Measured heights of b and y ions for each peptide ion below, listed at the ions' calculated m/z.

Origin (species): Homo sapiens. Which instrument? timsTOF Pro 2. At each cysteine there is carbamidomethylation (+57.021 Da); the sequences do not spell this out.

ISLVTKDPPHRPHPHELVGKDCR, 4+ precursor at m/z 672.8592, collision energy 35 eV
314.207 , 339 [b3]
335.150 , 422 [y2]
413.276 , 297 [b4]
578.271 , 291 [y4]
605.803 , 701 [y10^2]
635.293 , 280 [y5]
642.419 , 999 [b6]
674.333 , 518 [y11^2]
722.859 , 505 [y12^2]
734.361 , 577 [y6]
739.915 , 440 [b13^2]
757.445 , 339 [b7]
847.445 , 761 [y7]
966.492 , 708 [y16^2]
976.488 , 226 [y8]
1024.006 , 404 [y17^2]
1210.600 , 725 [y10]

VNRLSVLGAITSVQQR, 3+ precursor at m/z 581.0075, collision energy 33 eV
303.178 , 366 [y2]
420.259 , 426 [b8^2]
431.236 , 525 [y3]
483.304 , 319 [b4]
530.305 , 331 [y4]
562.843 , 405 [b11^2]
570.336 , 301 [b5]
617.337 , 534 [y5]
669.404 , 168 [b6]
718.384 , 848 [y6]
764.452 , 258 [y14^2]
782.488 , 254 [b7]
831.468 , 220 [y7]
839.510 , 482 [b8]
902.505 , 319 [y8]
910.547 , 999 [b9]
959.527 , 331 [y9]
1023.631 , 215 [b10]
1072.611 , 95 [y10]

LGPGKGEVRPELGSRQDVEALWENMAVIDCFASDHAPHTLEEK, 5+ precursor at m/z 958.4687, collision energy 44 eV
518.282 , 654 [y4]
531.272 , 732 [y9^2]
821.370 , 999 [y14^2]
853.441 , 436 [y7]
924.479 , 289 [y8]
935.425 , 528 [y16^2]
1020.478 , 689 [y18^2]
1143.020 , 380 [y20^2]
1309.670 , 373 [b24^2]

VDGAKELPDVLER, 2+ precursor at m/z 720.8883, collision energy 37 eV
304.162 , 270 [y2]
343.161 , 515 [b4]
417.246 , 406 [y3]
471.256 , 411 [b5]
516.314 , 666 [y4]
600.299 , 432 [b6]
631.341 , 307 [y5]
713.383 , 635 [b7]
728.394 , 999 [y6]
841.478 , 411 [y7]
925.463 , 224 [b9]
970.520 , 411 [y8]
1024.531 , 47 [b10]
1098.615 , 297 [y9]
1169.652 , 146 [y10]
1226.674 , 99 [y11]
1266.658 , 281 [b12]

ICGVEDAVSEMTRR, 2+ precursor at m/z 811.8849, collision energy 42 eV
331.143 , 999 [b3]
430.212 , 248 [b4]
563.308 , 439 [y4]
674.281 , 675 [b6]
878.451 , 274 [y7]
949.488 , 299 [y8]
1349.648 , 516 [y12]
1448.651 , 242 [b13]

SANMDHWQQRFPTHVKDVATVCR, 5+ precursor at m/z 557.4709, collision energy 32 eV
335.150 , 682 [y2]
404.160 , 577 [b4]
434.218 , 699 [y3]
535.266 , 999 [y4]
606.303 , 747 [y5]
656.246 , 292 [b6]
691.864 , 73 [y12^2]
701.309 , 179 [b11^2]
705.371 , 292 [y6]
800.360 , 788 [b13^2]
820.398 , 585 [y7]
868.889 , 609 [b14^2]
948.493 , 406 [y8]
982.471 , 503 [b16^2]
1064.547 , 536 [y17^2]
1190.590 , 284 [y19^2]